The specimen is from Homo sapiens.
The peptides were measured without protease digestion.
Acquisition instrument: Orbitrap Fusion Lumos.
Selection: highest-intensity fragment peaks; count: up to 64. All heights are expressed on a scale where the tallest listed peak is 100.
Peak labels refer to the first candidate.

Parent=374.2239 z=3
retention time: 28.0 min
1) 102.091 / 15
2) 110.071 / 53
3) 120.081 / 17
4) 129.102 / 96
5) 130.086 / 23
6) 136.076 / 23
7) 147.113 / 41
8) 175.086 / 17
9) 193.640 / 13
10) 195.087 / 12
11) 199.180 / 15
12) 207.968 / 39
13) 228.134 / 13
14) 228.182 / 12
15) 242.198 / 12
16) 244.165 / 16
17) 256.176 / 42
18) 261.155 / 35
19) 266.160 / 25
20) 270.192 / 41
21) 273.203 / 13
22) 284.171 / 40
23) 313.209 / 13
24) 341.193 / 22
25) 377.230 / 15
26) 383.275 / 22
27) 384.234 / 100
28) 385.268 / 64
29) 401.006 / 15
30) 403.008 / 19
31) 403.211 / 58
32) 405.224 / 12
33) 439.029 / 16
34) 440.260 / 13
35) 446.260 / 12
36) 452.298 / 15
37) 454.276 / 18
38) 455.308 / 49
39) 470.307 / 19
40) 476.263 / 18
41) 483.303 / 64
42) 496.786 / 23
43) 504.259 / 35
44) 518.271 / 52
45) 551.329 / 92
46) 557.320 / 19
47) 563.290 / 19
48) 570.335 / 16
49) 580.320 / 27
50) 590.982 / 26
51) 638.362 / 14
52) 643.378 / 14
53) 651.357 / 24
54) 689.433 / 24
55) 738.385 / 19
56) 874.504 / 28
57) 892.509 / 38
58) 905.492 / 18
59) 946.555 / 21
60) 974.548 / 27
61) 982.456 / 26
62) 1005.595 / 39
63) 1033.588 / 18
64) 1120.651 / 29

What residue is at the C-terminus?
The residue is lysine (K).

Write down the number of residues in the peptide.
Its length is 9 residues.

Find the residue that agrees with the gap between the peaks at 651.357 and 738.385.
Observed difference: 87.028. Matching residue: serine (S). Residue mass: 87.032.

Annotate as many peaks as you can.
147.113 y(1), 261.155 y(2), 580.320 y(4), 651.357 y(5), 738.385 y(6), 270.192 b(2), 383.275 b(3), 470.307 b(4), 974.548 b(8), 129.102 y(1)-H2O, 130.086 y(1)-NH3, 563.290 y(4)-NH3, 946.555 y(8)-H2O, 452.298 b(4)-H2O, 242.198 a(2), 1120.651 precursor, 136.076 imm. Y

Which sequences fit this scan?
RLLSAYRNK [99%]

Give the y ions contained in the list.
y1, y2, y4, y5 and y6.

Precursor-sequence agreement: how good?
The computed m/z is 374.2244; the error is therefore -1.3 ppm.

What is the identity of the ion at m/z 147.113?
You are looking at y(1) at m/z 147.113, which corresponds to the last residue (K), charge 1+.

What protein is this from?
Carbohydrate sulfotransferase 14 (CHST14, Q8NCH0), residues 218 to 226.